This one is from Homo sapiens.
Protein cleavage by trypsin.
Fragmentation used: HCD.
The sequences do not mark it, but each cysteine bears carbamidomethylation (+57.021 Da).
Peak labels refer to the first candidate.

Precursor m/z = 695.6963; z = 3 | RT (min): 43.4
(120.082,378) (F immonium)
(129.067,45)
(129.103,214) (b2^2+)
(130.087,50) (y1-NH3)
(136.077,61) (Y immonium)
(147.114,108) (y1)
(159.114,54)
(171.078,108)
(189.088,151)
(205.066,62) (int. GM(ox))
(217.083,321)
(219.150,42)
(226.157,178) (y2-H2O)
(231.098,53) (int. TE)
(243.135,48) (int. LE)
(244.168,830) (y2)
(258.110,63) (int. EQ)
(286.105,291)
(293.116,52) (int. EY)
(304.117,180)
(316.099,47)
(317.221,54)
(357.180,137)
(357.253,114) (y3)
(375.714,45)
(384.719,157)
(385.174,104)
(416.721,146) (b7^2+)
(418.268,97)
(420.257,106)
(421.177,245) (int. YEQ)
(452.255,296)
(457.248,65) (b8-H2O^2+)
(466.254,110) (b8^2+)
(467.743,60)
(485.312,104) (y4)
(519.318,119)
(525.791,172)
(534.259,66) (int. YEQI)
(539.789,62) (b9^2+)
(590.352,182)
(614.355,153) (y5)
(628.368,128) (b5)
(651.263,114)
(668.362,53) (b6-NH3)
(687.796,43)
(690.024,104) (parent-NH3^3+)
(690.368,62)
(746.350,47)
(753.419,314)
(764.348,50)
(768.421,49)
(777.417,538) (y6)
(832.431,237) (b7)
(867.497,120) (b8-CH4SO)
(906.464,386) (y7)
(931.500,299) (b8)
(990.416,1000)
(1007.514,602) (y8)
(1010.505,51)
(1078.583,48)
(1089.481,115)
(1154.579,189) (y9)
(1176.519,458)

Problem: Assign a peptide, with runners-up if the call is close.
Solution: KKLEEGM(ox)VFTEYEQIPK - firm, 99%

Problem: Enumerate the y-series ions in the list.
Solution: y1, y2, y3, y4, y5, y6, y7, y8 and y9.

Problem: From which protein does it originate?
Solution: Tyrosine-protein phosphatase non-receptor type 14 (PTPN14, Q15678), residues 902 to 918.